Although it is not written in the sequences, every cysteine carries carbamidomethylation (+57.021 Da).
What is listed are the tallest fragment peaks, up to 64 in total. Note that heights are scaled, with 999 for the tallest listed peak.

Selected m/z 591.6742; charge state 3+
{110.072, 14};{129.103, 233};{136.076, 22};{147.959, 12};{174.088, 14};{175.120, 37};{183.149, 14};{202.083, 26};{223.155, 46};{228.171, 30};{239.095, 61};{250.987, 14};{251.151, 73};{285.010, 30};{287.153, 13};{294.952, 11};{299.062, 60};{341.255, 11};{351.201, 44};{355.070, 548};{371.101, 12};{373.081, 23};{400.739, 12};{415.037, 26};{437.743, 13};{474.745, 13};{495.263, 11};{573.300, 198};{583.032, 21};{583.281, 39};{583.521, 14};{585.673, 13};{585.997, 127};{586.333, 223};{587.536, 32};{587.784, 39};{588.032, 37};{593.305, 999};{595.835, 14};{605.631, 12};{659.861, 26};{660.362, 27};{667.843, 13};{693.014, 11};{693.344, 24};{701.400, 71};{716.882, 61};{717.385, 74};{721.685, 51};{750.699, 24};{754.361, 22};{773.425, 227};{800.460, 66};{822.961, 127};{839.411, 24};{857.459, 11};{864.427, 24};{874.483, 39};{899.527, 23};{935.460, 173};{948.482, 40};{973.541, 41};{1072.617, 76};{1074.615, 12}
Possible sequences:
1. KVINQYQVVKPTAER | 0.99
Chemical formula: C79H133N23O23 | Monoisotopic mass: 1771.9945 Da | Precursor error: +3.6 ppm | Matched intensity: 36% | Source protein: Ubiquitin carboxyl-terminal hydrolase 10 (USP10, Q14694) | Taxon: Homo sapiens | Precursor neutral mass: 1772.001 Da | Order not fixed by the main ion series: Y6-Q7, P11-E14
What each peak is:
Imm-Y: 136.076
y1: 175.120
b2: 228.171
y5^2: 287.153
b3: 341.255
y6^2: 351.201
y7^2: 400.739
b7^2: 437.743
y5: 573.300
precursor-H2O^3: 585.673
precursor-NH3^3: 585.997
precursor-NH3^3 isotope: 586.333
y10^2: 595.835
y11^2: 659.861
y11^2 isotope: 660.362
y6: 701.400
y12^2: 716.882
y12^2 isotope: 717.385
y13^2: 773.425
y7: 800.460
y14^2: 822.961
b7-NH3: 857.459
b7: 874.483
y8: 899.527
b8: 973.541
b9: 1072.617

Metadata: Organism of origin: Homo sapiens. Method used for fragmentation: HCD.